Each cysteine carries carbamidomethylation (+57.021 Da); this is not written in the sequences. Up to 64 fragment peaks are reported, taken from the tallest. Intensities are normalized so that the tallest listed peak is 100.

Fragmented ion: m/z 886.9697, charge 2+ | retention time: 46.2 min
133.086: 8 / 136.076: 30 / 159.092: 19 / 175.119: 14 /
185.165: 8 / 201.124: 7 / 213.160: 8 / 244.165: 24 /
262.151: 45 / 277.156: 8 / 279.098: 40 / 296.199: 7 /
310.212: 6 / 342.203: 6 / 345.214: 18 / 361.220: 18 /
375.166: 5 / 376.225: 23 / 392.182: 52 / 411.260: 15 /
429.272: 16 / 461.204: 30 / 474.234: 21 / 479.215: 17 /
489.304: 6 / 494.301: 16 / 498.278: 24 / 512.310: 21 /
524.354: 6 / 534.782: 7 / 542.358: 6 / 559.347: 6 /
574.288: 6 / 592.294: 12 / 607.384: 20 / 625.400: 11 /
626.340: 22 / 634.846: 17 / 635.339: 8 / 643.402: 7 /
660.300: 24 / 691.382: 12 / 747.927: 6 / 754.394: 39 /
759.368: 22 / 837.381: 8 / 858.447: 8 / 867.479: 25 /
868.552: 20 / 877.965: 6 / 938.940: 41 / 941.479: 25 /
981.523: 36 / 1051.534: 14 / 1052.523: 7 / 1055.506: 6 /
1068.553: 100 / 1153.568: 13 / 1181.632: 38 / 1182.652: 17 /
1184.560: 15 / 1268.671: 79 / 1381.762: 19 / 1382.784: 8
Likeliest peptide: YDILSLSNIQQHSVR
Conf.: confident
PTMs: none
Elemental formula: C77H125N23O25
Theoretical neutral mass: 1771.9217 Da
Precursor mass error: +1.8 ppm
Explained intensity: 51%
Cleavages seen: 12 of 14
Protein match: Disintegrin and metalloproteinase domain-containing protein 17 (ADAM17, P78536)
Location: 42-56
Protein's organism: Homo sapiens
Observed mass: 1771.925 Da
Assigned peaks: 1068.553 y9; 1268.671 y11; 392.182 b3; 279.098 b2; 754.394 y6; 1181.632 y10; 981.523 y8; 136.076 imm(Y); 867.479 y7; 498.278 y4; 626.340 y5; 1381.762 y12; 361.220 y3; 634.846 y11^2; 175.119 y1; 1051.534 y9-NH3; 691.382 y12^2; 592.294 b5; 201.124 internal LS; 534.782 y9^2; 574.288 b5-H2O; 877.965 precursor-H2O^2; 747.927 y13^2; 342.203 internal DIL

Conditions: Sample source (organism): Homo sapiens. Dissociation method: HCD.